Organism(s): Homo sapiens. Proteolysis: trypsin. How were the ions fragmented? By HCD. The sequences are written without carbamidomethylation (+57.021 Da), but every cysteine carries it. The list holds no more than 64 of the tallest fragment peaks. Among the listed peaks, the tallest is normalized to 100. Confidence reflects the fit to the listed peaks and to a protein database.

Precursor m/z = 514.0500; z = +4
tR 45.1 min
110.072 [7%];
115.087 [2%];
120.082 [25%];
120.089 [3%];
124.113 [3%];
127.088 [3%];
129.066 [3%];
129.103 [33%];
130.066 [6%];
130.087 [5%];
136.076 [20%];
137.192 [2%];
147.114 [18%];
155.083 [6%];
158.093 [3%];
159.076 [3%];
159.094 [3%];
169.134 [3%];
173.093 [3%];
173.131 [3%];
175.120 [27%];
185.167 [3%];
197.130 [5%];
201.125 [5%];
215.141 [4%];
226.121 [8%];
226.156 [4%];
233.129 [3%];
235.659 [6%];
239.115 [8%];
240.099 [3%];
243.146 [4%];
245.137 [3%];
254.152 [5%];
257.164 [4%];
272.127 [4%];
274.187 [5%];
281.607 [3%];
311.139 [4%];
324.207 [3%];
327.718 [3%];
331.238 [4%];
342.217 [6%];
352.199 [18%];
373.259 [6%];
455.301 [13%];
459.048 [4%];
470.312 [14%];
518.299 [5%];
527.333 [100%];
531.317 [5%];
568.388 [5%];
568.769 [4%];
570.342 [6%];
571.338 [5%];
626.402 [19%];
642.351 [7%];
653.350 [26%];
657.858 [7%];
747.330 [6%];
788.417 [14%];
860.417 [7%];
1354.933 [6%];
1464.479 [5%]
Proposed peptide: NKVIIKNM[+15.9949]GWNLVGPVVR
Confidence: 0.99
Mods: oxidation on M8 | Formula: C93H157N27O23S | Calculated monoisotopic mass: 2052.1666 Da | Precursor mass error: +2.1 ppm | Intensity explained: 47% | Source protein: Glomulin (GLMN, Q92990) | Residues: 54-71 | Order not shown by the fragments: N1-K2, K6-N11
Peak identities: 127.088 = int GP-CO | 155.083 = int GP | 158.093 = y1-NH3+ | 159.094 = imm. W | 169.134 = int PV-CO | 175.120 = y1+ | 197.130 = int PV | 226.121 = b2-NH3+ | 235.659 = y4++ | 243.146 = b2+ | 254.152 = int VGP | 257.164 = y2-NH3+ | 274.187 = y2+ | 324.207 = b3-H2O+ | 342.217 = b3+ | 373.259 = y3+ | 455.301 = b4+ | 470.312 = y4+ | 527.333 = y5+ | 568.388 = b5+ | 571.338 = y15+++ | 626.402 = y6+ | 657.858 = b11++